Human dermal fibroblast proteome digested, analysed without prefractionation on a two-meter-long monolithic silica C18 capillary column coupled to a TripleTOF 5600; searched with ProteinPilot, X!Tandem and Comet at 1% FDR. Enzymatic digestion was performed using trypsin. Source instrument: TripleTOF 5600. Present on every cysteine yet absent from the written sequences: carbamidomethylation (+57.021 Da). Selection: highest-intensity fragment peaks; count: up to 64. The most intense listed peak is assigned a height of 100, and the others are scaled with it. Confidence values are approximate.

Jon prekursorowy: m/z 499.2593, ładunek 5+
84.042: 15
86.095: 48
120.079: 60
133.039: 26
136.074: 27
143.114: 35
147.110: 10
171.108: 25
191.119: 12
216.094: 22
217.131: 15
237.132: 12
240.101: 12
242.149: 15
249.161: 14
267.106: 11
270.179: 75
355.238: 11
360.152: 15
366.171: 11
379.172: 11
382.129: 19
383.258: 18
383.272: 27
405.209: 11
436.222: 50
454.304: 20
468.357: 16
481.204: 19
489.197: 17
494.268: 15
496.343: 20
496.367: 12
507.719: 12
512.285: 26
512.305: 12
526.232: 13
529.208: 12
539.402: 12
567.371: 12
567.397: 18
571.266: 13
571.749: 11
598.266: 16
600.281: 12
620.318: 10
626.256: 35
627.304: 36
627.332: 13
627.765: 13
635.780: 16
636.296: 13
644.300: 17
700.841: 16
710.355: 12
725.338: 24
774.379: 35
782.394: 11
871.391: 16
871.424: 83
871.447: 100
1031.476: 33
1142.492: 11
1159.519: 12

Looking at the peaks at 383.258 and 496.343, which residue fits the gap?
Between the peaks lies a gap of 113.085, matching leucine or isoleucine (L/I), for which the residue mass is 113.084.

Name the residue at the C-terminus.
Lysine (K)

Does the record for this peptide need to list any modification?
Modifications to report: none.

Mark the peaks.
871.424 → y7
270.179 → b3
120.079 → imm. F
436.222 → y7^2+
86.095 → imm. L/I
627.304 → y5
626.256 → PFDEH internal
774.379 → y6
1031.476 → y8
136.074 → imm. Y
512.285 → y4
496.343 → b5
481.204 → DEHV internal
383.258 → b4
567.397 → b6
644.300 → y10^2+
489.197 → PFDE internal
468.357 → a5
635.780 → y10-NH3^2+
700.841 → y11^2+
494.268 → y4-H2O
242.149 → LQ internal
571.266 → y9-H2O^2+
526.232 → FSQY internal
1159.519 → y9
529.208 → FDEH internal
507.719 → y8-NH3^2+
267.106 → EH internal
571.749 → y9-NH3^2+
1142.492 → y9-NH3
147.110 → y1

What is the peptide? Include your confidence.
GLVLIAFSQYLQQCPFDEHVK 0.99

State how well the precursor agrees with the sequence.
By calculation the m/z is 499.2587, which means an error of +1.3 ppm.